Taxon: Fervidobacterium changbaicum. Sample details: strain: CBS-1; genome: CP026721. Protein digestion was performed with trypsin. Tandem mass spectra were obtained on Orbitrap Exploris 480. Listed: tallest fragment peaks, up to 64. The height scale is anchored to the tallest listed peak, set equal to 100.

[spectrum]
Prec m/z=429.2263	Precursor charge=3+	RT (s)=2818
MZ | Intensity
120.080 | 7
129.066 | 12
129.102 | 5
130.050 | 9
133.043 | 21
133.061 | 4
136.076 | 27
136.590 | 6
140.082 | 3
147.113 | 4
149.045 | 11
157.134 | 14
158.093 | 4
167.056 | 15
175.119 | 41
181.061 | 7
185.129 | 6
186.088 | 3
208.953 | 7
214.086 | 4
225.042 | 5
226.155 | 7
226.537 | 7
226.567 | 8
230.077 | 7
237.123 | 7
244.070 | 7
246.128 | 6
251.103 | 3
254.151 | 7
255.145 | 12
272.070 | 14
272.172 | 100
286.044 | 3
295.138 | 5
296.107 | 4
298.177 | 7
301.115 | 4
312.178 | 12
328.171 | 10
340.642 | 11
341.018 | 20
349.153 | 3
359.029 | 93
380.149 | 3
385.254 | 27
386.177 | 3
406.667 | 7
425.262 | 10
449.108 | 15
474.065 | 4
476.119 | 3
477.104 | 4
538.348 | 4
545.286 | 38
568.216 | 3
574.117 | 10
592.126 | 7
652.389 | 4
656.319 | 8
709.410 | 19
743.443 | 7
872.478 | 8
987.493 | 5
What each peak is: 136.076 -> imm Y, 157.134 -> a2, 158.093 -> y1-NH3, 175.119 -> y1, 185.129 -> b2, 301.115 -> internal AND, 312.178 -> y2, 425.262 -> y3, 538.348 -> y4, 652.389 -> y5, 709.410 -> y6, 872.478 -> y7, 987.493 -> y8
Candidate sequences:
1. LANDYGNLLHR (prob. 0.99)
Formula: C56H88N18O17
Calculated mass: 1284.6575 Da
Precursor error: -0.3 ppm
Bond coverage: 9 of 10
Protein match: Methionine--tRNA ligase (metG, A0ABX5QQR1)
Position in protein: 351-361
Specificity: one end was not made by the enzyme
Residues whose order the peaks leave open: L1-A2